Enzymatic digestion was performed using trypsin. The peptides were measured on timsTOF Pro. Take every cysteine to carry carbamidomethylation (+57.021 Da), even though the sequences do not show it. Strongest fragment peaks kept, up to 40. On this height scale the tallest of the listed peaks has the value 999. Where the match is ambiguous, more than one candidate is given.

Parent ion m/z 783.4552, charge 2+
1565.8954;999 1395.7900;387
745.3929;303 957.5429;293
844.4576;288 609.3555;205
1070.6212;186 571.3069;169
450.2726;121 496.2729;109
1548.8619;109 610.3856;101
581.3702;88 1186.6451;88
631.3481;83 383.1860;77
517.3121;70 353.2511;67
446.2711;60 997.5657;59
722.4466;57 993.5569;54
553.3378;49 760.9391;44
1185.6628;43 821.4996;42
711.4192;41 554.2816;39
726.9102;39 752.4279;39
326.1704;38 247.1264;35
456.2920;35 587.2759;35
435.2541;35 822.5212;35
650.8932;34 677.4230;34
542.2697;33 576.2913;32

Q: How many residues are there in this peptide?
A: The peptide is 15 residues long.

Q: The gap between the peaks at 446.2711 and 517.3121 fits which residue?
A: The gap equals 71.0410 and corresponds to alanine (A), which has a residue mass of 71.0371.

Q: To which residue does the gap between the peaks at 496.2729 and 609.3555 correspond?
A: Gap 113.0826: leucine or isoleucine (L/I), residue mass 113.0841.

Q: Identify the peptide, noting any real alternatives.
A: LGPIDILVNNAGITR
Confidence: 0.99

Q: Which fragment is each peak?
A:
* 326.17 = PID internal
* 446.27 = y4
* 496.27 = b5
* 517.31 = y5
* 609.36 = b6
* 631.35 = y6
* 722.45 = b7
* 726.91 = y14(2+)
* 745.39 = y7
* 821.50 = b8
* 844.46 = y8
* 957.54 = y9
* 1070.62 = y10
* 1185.66 = y11
* 1395.79 = y13
* 1565.90 = prec

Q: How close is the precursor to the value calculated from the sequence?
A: From the calculated m/z, 783.4541, an error of +1.4 ppm follows.

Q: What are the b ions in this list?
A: b5, b6, b7 and b8.

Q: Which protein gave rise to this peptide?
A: Acetoacetyl-CoA reductase (CCNA_00545, A0A0H3C629), residues 73 to 87.